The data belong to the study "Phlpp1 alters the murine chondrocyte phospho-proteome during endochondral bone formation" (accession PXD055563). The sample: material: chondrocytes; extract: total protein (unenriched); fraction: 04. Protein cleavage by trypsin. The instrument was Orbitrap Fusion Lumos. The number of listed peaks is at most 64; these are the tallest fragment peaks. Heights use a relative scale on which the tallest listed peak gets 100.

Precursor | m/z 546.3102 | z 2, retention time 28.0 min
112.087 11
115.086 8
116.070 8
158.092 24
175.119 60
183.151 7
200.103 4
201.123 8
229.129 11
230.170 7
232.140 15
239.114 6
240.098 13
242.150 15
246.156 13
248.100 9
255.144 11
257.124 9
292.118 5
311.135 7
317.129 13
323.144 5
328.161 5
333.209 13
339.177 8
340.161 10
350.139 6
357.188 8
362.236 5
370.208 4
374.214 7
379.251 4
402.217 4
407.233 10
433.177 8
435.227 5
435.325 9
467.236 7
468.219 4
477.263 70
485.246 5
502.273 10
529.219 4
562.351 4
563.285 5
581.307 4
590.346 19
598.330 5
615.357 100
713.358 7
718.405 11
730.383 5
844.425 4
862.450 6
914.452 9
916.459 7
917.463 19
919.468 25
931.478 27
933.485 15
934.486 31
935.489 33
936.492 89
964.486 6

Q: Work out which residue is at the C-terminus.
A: R, that is, arginine.

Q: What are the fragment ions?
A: 175.119 (y1 +R) | 246.156 (y2 +A) | 374.214 (y3 +Q) | 502.273 (y4 +Q) | 615.357 (y5 +I) | 730.383 (y6 +D) | 362.236 (b1 +(tmtpro)-G) | 477.263 (b2 +D) | 590.346 (b3 +I) | 718.405 (b4 +Q) | 158.092 (y1-17) | 229.129 (y2-17) | 357.188 (y3-17) | 485.246 (y4-17) | 598.330 (y5-17) | 713.358 (y6-17) | 562.351 (a3) | 200.103 (QA internal) | 242.150 (IQ internal) | 257.124 (QQ internal) | 328.161 (QQA internal) | 370.208 (IQQ internal) | 112.087 (immonium R-17)

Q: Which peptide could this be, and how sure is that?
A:
* (tmtpro)-GDIQQAR [near certain, 99%]

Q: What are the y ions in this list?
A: y1, y2, y3, y4, y5 and y6.

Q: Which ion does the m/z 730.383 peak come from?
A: m/z 730.383 represents y6, namely the last 6 residues (DIQQAR), charge 1+.

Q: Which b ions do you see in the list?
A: b1, b2, b3 and b4.

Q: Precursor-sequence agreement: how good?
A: We calculate m/z 546.3101, so the error is +0.3 ppm.